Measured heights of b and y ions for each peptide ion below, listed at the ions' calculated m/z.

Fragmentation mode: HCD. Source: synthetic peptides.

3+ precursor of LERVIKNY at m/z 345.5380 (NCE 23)
182.081: 4.0 <y1>
296.124: 3.0 <y2>
370.245: 1.0 <b6²⁺>
396.740: 11.0 <y6²⁺>
399.235: 1.0 <b3>
424.219: 5.0 <y3>
427.266: 7.0 <b7²⁺>
461.261: 100.0 <y7²⁺>
498.303: 4.0 <b4>
537.303: 2.0 <y4>
611.388: 2.0 <b5>
739.482: 2.0 <b6>

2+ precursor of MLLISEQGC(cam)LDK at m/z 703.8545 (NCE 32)
147.113: 4.0 <y1>
245.132: 91.0 <b2>
262.140: 6.0 <y2>
358.216: 41.0 <b3>
375.224: 5.0 <y3>
471.300: 2.0 <b4>
535.254: 6.0 <y4>
592.276: 19.0 <y5>
720.334: 13.0 <y6>
849.377: 14.0 <y7>
936.409: 100.0 <y8>
1032.485: 2.0 <b9>
1049.493: 53.0 <y9>
1162.577: 36.0 <y10>
1275.661: 4.0 <y11>

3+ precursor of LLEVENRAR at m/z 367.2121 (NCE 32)
175.119: 31.0 <y1>
201.632: 1.0 <y3²⁺>
227.175: 7.0 <b2>
246.156: 10.0 <y2>
258.654: 42.0 <y4²⁺>
323.175: 6.0 <y5²⁺>
372.709: 50.0 <y6²⁺>
437.230: 100.0 <y7²⁺>
493.773: 85.0 <y8²⁺>
516.300: 4.0 <y4>
645.343: 7.0 <y5>
744.411: 4.0 <y6>
873.454: 1.0 <y7>